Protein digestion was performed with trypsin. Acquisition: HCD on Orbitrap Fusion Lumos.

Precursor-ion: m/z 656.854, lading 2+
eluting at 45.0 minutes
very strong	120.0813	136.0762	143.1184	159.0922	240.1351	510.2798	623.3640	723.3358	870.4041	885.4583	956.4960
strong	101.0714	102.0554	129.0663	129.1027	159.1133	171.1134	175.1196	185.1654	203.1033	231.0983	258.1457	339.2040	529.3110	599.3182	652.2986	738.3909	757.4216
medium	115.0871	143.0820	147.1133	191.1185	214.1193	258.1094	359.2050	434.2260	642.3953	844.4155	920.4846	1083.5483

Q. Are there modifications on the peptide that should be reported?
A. No modification to report.

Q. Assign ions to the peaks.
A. 956.4960 (y8) | 120.0813 (immonium F) | 623.3640 (y5) | 885.4583 (y7) | 143.1184 (a2) | 510.2798 (y4) | 240.1351 (b3-H2O) | 258.1457 (b3) | 738.3909 (y6) | 175.1196 (y1) | 171.1134 (b2) | 339.2040 (b4-H2O) | 434.2260 (y7-H2O++)

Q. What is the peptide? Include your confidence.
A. GLSVAFDLPTHR
Probability correct: 99%

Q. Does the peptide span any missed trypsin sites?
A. No missed cleavages.

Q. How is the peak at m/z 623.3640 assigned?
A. The peak at m/z 623.3640 comes from y5, that is, the last 5 residues (LPTHR), charge 1+.

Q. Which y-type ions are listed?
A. y1, y4, y5, y6, y7 and y8.

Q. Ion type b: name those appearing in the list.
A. b2 and b3.